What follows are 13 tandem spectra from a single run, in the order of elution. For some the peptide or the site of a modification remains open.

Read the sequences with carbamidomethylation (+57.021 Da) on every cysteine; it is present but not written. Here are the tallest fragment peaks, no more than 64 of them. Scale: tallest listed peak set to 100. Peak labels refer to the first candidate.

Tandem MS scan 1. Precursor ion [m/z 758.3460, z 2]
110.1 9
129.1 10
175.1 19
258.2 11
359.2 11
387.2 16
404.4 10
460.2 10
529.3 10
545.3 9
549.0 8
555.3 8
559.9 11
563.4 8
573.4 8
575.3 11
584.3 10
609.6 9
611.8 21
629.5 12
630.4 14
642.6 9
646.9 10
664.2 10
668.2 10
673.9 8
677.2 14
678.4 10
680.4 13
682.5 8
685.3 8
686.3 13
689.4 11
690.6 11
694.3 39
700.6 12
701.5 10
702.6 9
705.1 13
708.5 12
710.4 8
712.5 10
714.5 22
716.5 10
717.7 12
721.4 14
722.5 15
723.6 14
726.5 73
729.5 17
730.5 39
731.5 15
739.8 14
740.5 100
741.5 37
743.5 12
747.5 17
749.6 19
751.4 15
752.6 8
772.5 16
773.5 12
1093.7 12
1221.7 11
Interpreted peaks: y3 +QEK at 404.4, y5 +FE at 680.4, y6 +A at 751.4, y9 +ENV at 1093.7, y10 +K at 1221.7, y1-H2O at 129.1, y2-H2O at 258.2, y3-NH3 at 387.2, precursor-H2O++ at 749.6, y6 iso1 at 752.6
Sequence: M[Oxidation]M[Oxidation]KENVAFEQEK (prob. 0.90)
Share of listed intensity explained: 13% | Neutral mass: 1514.677 Da

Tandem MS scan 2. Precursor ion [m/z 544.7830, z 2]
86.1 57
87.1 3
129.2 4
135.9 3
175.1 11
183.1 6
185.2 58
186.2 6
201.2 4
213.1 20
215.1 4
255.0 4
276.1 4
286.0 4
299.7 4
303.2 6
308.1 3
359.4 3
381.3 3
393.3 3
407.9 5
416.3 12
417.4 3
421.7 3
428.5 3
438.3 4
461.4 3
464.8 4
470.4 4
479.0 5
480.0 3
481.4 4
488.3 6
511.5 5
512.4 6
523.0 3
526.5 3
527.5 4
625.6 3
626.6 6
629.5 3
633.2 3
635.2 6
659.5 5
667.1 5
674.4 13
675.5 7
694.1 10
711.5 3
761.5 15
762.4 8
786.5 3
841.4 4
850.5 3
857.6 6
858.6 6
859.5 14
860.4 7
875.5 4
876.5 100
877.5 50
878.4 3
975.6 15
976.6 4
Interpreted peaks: y1 +R at 175.1, y2 +Q at 303.2, y5 +LEE at 674.4, y6 +S at 761.5, y6++ at 381.3, y7 +D at 876.5, y8 +V at 975.6, y8++ at 488.3, b2 +LV at 213.1, b7 at 786.5, y7-NH3 at 859.5, a2 at 185.2, y5 iso1 at 675.5, y6 iso1 at 762.4, y7-NH3 iso1 at 860.4, y7 iso1 at 877.5, y8 iso1 at 976.6
Sequence: LVDSLEEQR (prob. 0.99)
Share of listed intensity explained: 57% | Neutral mass: 1087.551 Da

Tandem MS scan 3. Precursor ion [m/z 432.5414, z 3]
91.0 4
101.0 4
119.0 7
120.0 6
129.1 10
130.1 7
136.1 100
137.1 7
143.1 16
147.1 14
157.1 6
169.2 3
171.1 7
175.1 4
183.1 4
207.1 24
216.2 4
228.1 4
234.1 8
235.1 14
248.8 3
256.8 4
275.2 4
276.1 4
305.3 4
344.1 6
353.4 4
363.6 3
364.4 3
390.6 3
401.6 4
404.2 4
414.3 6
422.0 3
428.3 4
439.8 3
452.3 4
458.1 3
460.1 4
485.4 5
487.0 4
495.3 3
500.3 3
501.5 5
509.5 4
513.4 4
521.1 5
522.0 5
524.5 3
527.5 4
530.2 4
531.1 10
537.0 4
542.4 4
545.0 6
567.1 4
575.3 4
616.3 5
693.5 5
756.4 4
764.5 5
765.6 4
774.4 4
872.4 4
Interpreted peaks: y1 +K at 147.1, b2 +NL at 228.1, b6 at 756.4, y1-H2O at 129.1
Sequence: NLHEDFVFM[Oxidation]K (prob. 0.90)
Share of listed intensity explained: 7% | Neutral mass: 1294.602 Da

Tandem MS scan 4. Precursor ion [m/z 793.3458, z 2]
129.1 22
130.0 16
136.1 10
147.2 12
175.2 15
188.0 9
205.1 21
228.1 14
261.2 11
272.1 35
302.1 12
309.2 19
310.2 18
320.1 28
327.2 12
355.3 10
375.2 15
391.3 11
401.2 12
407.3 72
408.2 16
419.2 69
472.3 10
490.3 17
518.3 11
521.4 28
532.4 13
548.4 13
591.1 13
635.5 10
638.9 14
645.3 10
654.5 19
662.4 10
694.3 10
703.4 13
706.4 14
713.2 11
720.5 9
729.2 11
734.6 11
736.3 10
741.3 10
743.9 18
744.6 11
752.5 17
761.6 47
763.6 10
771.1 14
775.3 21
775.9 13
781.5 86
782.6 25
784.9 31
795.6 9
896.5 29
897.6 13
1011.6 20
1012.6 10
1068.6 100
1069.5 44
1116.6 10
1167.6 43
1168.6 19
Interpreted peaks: y1 +K at 147.2, y3 +PY at 407.3, y4 +N at 521.4, y6 +PY at 781.5, y7 +D at 896.5, y8 +D at 1011.6, y9 +G at 1068.6, y10 +V at 1167.6, y13++ +DGM[Oxidation] at 743.9, b3 +VDG at 272.1, b4 +M[Oxidation] at 419.2, b5 +V at 518.3, y1-H2O at 129.1, y6-H2O at 763.6, b4-H2O at 401.2, a4 at 391.3, a5 at 490.3, a7 at 662.4, Y immonium at 136.1, y3 iso1 at 408.2, y6 iso1 at 782.6, y7 iso1 at 897.6, y8 iso1 at 1012.6, y9 iso1 at 1069.5, y10 iso1 at 1168.6
Sequence: VDGM[Oxidation]VGDDPYNPYK (prob. 0.99)
Share of listed intensity explained: 56% | Neutral mass: 1584.677 Da

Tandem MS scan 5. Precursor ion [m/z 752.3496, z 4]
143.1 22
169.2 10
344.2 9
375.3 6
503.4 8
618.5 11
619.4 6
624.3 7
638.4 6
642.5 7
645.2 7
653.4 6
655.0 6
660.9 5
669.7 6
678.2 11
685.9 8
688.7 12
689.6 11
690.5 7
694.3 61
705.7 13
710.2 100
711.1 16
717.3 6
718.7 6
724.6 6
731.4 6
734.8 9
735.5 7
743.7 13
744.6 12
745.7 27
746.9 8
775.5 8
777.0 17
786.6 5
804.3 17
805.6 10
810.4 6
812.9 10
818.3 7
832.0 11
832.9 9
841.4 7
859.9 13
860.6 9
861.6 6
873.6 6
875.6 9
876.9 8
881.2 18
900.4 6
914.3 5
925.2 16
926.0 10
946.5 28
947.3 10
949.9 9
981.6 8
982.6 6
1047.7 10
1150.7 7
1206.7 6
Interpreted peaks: y3 +VTR at 375.3, y4 +K at 503.4, y5 +D at 618.5, y6 +V at 717.3, y7 +S at 804.3, y8 +A at 875.6, y11 +DSE at 1206.7, y12++ +V at 653.4, y13++ +Y at 734.8, y15++ +HM[Oxidation] at 876.9, y21+++ at 812.9, y22+++ +G at 832.0, y25+++ +PVM[Oxidation] at 946.5, b10 at 981.6, a2 at 143.1, b10 iso1 at 982.6
Sequence: GIPVM[Oxidation]GHSEGICHM[Oxidation]YVDSEASVDKVTR (prob. 0.99)
Share of listed intensity explained: 22% | Neutral mass: 3005.369 Da

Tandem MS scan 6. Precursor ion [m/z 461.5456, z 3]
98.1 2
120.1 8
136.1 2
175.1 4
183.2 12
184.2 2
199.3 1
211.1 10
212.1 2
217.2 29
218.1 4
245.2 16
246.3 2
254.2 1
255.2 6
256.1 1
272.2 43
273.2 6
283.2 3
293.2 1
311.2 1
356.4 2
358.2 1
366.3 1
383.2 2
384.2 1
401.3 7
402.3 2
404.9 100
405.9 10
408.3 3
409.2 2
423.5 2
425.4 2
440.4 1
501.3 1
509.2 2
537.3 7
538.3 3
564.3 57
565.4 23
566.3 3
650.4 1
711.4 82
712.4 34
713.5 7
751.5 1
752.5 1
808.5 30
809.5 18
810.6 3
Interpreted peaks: y1 +R at 175.1, y2 +P at 272.2, y3 +E at 401.3, a3 at 245.2, F immonium at 120.1
Sequence: QGSFSSVCQEPR via the M+1 peak (prob. 0.75)
Neutral mass: 1381.615 Da (M+1 peak)

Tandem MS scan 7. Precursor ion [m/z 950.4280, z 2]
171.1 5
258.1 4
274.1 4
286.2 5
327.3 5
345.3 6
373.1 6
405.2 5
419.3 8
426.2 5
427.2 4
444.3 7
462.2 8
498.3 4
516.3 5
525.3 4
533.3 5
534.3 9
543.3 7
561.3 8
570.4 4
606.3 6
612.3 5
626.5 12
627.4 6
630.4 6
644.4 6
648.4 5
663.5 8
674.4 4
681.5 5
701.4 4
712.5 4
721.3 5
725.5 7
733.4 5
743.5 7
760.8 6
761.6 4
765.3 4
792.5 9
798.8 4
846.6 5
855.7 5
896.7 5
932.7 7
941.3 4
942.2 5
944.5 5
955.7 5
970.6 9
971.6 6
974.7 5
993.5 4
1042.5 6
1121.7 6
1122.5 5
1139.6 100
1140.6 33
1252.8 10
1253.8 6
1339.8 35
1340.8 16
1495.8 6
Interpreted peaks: y4 at 419.3, y5 +D at 534.3, y6 +E at 663.5, y7 +E at 792.5, y8 +Y at 955.7, y9 +S at 1042.5, y10 +P at 1139.6, y10++ at 570.4, y11 +L at 1252.8, y12 +S at 1339.8, y14 +GV at 1495.8, b4 at 405.2, b5 +G at 462.2, b6 +V at 561.3, b7 +S at 648.4, y5-H2O at 516.3, y10-H2O at 1121.7, b2-H2O at 171.1, b3-H2O at 286.2, b5-H2O at 444.3, b6-H2O at 543.3, b7-H2O at 630.4, b8-H2O at 743.5, a6 at 533.3, a8 at 733.4, y10 iso1 at 1140.6, y11 iso1 at 1253.8, y12 iso1 at 1340.8
Sequence: STDTGVSLPSYEEDQGSK (prob. 0.99)
Share of listed intensity explained: 64% | Neutral mass: 1898.841 Da

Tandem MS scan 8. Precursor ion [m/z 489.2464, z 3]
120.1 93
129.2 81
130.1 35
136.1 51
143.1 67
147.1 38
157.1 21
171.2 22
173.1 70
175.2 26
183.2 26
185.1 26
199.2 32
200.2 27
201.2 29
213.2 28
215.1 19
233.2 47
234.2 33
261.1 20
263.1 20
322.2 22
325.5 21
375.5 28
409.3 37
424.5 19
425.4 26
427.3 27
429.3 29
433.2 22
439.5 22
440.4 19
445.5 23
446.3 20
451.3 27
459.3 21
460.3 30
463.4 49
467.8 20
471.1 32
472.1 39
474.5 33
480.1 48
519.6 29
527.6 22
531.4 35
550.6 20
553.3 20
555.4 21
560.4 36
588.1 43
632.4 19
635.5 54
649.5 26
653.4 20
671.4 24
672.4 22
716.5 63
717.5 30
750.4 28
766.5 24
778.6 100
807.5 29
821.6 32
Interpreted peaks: y1 +K at 147.1, y2 +N at 261.1, y6 at 716.5, y7++ +T at 409.3, b5 at 649.5, b6 +T at 750.4, b7 +G at 807.5, y1-H2O at 129.2, a2 at 215.1, y6 iso1 at 717.5
Sequence: QNKM[Oxidation]MTGELRNK (prob. 0.75) / QNKMM[Oxidation]TGELRNK (prob. 0.20)
Too few site-determining ions to place the modification firmly.
Neutral mass: 1464.717 Da

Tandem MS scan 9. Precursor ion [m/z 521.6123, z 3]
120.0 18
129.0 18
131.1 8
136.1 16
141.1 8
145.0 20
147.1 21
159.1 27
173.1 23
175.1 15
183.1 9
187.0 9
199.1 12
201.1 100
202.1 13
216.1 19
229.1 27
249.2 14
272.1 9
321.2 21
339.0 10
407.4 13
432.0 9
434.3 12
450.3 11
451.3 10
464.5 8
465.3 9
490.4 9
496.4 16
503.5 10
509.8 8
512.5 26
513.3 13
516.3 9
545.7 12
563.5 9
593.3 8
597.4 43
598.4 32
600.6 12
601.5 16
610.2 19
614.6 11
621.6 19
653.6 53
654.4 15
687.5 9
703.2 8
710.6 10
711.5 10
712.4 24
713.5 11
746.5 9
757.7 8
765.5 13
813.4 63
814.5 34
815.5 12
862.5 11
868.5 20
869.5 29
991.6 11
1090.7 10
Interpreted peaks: y1 +R at 175.1, y4 +KM[Oxidation]L at 563.5, y5++ +L at 339.0, y7 +AD at 862.5, y7++ at 432.0, y8 +E at 991.6, y8++ at 496.4, y9 +V at 1090.7, y9++ at 545.7, y10++ +Q at 610.2, y11++ +S at 653.6, y12++ +V at 703.2, y13++ +S at 746.5, b2 +AS at 159.1, b2-H2O at 141.1, a2 at 131.1
Sequence: ASVSQVEADLKM[Oxidation]LR (prob. 0.99)
Share of listed intensity explained: 21% | Neutral mass: 1561.815 Da

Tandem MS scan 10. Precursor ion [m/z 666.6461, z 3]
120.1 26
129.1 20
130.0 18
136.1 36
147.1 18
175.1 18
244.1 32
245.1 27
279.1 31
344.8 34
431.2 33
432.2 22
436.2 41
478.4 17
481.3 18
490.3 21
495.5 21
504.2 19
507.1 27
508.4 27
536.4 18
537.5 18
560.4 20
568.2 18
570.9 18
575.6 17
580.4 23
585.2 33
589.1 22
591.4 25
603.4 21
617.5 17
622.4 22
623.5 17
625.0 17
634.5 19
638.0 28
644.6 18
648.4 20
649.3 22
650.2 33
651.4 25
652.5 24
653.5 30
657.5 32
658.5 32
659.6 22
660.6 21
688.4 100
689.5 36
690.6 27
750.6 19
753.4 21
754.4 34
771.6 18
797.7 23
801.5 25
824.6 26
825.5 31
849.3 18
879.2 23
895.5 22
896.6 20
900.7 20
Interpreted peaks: y1 +K at 147.1, y4 +TET at 478.4, y5 +L at 591.4, y6 +P at 688.4, y6++ at 344.8, y7 +I at 801.5, y8 +V at 900.7, y11++ +M[Oxidation]AD at 617.5, b2 +QD at 244.1, b5-H2O at 650.2, y9++ or b4 at 508.4, Y immonium at 136.1, y6 iso1 at 689.5
Sequence: QDTYCPM[Oxidation]ADVIPLTETK (prob. 0.99)
Share of listed intensity explained: 26% | Neutral mass: 1996.916 Da

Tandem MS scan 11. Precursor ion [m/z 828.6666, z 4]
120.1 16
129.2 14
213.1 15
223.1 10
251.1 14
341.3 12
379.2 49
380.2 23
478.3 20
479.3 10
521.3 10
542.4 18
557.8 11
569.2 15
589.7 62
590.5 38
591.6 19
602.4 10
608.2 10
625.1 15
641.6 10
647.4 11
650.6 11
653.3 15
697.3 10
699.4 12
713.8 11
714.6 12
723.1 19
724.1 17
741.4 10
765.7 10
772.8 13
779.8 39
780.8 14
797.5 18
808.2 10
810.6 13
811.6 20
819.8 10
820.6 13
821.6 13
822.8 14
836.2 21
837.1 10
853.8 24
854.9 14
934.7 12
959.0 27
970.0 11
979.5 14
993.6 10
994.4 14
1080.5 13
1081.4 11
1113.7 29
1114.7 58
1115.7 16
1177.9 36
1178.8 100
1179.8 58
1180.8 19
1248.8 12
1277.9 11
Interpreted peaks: y4 at 521.3, y6 +FE at 797.5, y9 +SND at 1113.7, y14++ at 821.6, y16++ +LL at 934.7, b11++ at 625.1, b13++ +PV at 723.1, b14++ +L at 779.8, b15++ +L at 836.2, b18++ +TQG at 979.5, y1-H2O at 129.2, b18-H2O++ at 970.0, b6-H2O or b18+++ at 653.3, F immonium at 120.1
Sequence: KGKEDLQTNSFPVLLTQGLESNDFEM[Oxidation]LNK (prob. 0.90)
Share of listed intensity explained: 20% | Neutral mass: 3310.637 Da

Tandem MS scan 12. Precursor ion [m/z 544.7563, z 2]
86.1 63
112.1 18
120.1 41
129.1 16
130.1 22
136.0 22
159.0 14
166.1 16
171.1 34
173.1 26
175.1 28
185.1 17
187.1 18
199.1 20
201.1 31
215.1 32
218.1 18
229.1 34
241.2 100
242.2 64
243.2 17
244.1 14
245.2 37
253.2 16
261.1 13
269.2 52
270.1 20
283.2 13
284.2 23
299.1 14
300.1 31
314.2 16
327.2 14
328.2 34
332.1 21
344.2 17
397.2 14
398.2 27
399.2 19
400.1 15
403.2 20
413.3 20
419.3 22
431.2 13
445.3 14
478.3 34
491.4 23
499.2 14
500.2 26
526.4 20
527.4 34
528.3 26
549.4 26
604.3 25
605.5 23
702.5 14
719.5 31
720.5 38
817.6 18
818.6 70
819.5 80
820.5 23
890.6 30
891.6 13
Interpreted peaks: y1 +R at 175.1, b2 +VA at 171.1, b3 +E at 300.1, y6 or b7 at 702.5
Sequence: VAESM[Oxidation]APDPR (prob. 0.90)
Share of listed intensity explained: 6% | Neutral mass: 1087.498 Da

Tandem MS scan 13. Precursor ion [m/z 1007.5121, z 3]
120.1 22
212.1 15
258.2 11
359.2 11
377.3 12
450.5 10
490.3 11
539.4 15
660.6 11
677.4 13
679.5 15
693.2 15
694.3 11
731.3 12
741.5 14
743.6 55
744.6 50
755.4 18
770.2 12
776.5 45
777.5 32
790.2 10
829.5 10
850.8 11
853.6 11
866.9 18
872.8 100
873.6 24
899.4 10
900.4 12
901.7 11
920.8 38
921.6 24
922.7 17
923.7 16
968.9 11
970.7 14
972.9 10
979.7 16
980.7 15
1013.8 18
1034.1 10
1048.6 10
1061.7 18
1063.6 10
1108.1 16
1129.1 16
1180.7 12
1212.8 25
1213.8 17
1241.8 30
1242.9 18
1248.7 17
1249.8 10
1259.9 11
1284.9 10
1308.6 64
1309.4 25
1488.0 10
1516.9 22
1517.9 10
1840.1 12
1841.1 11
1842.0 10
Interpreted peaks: y7 at 755.4, y17++ at 968.9, y22+++ at 790.2, b16++ at 853.6, y5-NH3 at 539.4, F immonium at 120.1
Sequence: QNPEAIAAAAM[Oxidation]YTFLPDNFSPAKPKPSK (prob. 0.45)
Neutral mass: 3019.514 Da

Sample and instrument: Digest: trypsin. The spectra were recorded on Orbitrap Eclipse. The fragment scans are low resolution (about ±0.5 m/z).